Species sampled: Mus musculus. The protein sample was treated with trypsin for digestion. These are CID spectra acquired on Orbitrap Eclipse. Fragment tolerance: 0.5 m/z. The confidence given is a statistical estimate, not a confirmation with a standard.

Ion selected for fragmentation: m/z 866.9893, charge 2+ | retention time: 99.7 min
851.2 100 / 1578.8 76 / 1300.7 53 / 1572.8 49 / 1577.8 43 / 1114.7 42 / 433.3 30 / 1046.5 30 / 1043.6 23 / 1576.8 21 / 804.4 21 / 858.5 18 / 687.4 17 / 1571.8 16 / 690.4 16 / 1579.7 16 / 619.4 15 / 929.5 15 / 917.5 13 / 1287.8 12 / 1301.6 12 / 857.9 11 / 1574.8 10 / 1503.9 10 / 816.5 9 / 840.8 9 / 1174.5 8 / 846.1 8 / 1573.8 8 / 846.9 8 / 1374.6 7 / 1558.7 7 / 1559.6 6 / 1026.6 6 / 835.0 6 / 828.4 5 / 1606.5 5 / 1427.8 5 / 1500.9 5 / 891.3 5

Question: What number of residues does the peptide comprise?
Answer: 12 residues in total.

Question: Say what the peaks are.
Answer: 433.3 b1 | 619.4 b2 | 687.4 y6 | 690.4 b3 | 804.4 b4 | 816.5 y7 | 857.9 parent-H2O²⁺ | 917.5 b5 | 929.5 y8 | 1026.6 y9-NH3 | 1043.6 y9 | 1046.5 b6 | 1114.7 y10 | 1174.5 b7 | 1287.8 b8 | 1300.7 y11 | 1301.6 y11+i | 1374.6 b9 | 1427.8 b10-H2O | 1558.7 b11 | 1559.6 b11+i

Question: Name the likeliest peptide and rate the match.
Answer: (+304.21)-QWANLEQLSAIR (prob. 99%)

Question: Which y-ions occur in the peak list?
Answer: y6, y7, y8, y9, y10 and y11.